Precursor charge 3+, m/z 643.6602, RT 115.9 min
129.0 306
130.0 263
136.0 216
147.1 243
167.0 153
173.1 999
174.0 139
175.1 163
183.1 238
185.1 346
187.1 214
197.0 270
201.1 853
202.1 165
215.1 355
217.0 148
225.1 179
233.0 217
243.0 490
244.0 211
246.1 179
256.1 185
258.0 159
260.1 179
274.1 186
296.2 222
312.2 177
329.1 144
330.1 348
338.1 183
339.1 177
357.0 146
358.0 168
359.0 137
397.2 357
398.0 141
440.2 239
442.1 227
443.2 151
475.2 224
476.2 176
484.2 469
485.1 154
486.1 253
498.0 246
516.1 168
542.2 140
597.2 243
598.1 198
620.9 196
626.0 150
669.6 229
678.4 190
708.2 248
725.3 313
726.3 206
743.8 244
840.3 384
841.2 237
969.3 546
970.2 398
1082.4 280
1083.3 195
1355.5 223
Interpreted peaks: y1-H2O 129.0; y1 147.1; a2 173.1; b2-H2O 183.1; b2 201.1; y4^2 or y2-NH3 243.0; y2 260.1; b3-H2O 296.2; y3 397.2; y4 484.2; y9^2 542.2; y5 597.2; y11^2 620.9; y12^2 678.4; y6 725.3; y13^2 743.8; y7 840.3; y7 13C 841.2; y8 969.3; y8 13C 970.2; y9 1082.4; y9 13C 1083.3; y12 1355.5
Call: ISIEMN(+0.98)GTLEDQLSHLK
Assignment confidence: near certain
Other contenders: n/a
Mods: deamidation on N6
Chemical formula: C82H137N21O30S
Error: +1.4 ppm
Intensity explained: 49%
Taxon: Homo sapiens
Precursor neutral mass: 1927.959 Da

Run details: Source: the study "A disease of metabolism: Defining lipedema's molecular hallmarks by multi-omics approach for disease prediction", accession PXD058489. Origin (species): Homo sapiens. Protease for the digest: trypsin. Data were collected on Orbitrap Fusion Lumos. Fragment m/z values are accurate only to about 0.5.